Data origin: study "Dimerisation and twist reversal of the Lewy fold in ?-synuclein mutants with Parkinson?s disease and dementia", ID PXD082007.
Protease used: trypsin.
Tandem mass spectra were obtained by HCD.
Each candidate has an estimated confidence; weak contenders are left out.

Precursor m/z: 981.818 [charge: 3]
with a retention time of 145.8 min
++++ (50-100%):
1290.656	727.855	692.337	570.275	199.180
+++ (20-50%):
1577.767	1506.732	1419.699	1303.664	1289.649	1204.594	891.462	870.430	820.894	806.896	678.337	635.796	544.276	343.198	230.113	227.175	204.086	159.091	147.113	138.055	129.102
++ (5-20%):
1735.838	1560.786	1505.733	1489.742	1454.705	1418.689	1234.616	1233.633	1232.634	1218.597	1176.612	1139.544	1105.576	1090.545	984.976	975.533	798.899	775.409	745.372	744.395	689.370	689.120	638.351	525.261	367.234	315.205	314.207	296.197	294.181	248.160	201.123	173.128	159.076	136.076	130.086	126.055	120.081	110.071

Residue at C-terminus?
Lysine (K).

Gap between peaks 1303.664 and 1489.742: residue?
That is a gap of 186.078, so it matches tryptophan (W) (residue mass 186.079).

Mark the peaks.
{"147.11": "y1", "248.16": "y2", "525.26": "y4", "638.35": "y5", "775.41": "y6", "975.53": "y8", "1090.55": "y9", "1204.59": "y10", "1303.66": "y11", "1489.74": "y12", "745.37": "y12++", "1560.79": "y13", "201.12": "b2", "1139.54": "b10", "570.28": "b10++", "635.80": "b11++", "692.34": "b12++", "1454.71": "b13", "727.86": "b13++", "820.89": "b14++", "870.43": "b15++", "129.10": "y1-H2O", "130.09": "y1-NH3", "173.13": "a2", "110.07": "imm H", "136.08": "imm Y", "159.09": "imm W"}

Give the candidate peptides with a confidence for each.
{"VTSENLSRHDMLAWVNDSLHLNYTK": "99%"}